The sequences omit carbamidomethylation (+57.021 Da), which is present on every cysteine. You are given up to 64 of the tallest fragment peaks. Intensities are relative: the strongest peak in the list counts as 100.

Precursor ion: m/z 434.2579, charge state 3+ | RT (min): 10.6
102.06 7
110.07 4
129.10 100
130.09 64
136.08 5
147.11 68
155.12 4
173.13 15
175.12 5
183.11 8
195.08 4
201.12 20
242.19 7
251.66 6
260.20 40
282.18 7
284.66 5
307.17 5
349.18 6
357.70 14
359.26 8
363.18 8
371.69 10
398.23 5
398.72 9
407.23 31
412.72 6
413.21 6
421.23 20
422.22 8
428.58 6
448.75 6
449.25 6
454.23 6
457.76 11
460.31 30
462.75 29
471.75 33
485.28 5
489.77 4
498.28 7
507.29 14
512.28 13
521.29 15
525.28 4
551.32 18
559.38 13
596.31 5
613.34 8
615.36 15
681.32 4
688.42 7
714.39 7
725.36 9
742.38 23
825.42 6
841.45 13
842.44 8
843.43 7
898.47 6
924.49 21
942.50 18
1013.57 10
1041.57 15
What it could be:
- AKREQEVTVLK (confidence 0.99)
Mods: none; Chemical formula: C56H101N17O18; Explained intensity: 77%; From protein: Myosin-11 (MYH11, P35749); Organism: Homo sapiens; Precursor neutral mass: 1299.752 Da; Order taken from the database: R3-E4
Ions assigned:
immonium E 102.06
y(1)-H2O 129.10
y(1)-NH3 130.09
y(1) 147.11
internal VT-CO 173.13
b(2)-NH3 183.11
internal VT 201.12
y(2)-H2O 242.19
y(2) 260.20
b(5)²⁺ 307.17
y(3) 359.26
b(6)-NH3²⁺ 363.18
b(6)²⁺ 371.69
b(7)-NH3²⁺ 412.72
b(7)²⁺ 421.23
precursor-NH3³⁺ 428.58
y(4) 460.31
b(8)-H2O²⁺ 462.75
b(8)²⁺ 471.75
b(4) 485.28
b(9)-H2O²⁺ 512.28
b(9)²⁺ 521.29
y(9)²⁺ 551.32
y(5) 559.38
b(5)-NH3 596.31
b(5) 613.34
y(10)²⁺ 615.36
y(6) 688.42
a(6) 714.39
b(6)-NH3 725.36
b(6) 742.38
b(7) 841.45
b(8)-H2O 924.49
b(8) 942.50
a(9) 1013.57
b(9) 1041.57

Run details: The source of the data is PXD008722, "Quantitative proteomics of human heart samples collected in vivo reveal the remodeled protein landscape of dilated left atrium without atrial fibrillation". Species of origin: Homo sapiens. Tissue homogenized, TCA precipitated, reduced/alkylated, Lys-C/trypsin in-solution digest, C18 SepPak desalting, high-pH reversed-phase prefractionation into 12 fractions; nano-LC C18 1 h gradient, Q Exactive HF, positive ESI, data-dependent Top12 HCD. The peptides result from digestion with trypsin. Ion dissociation was performed by HCD.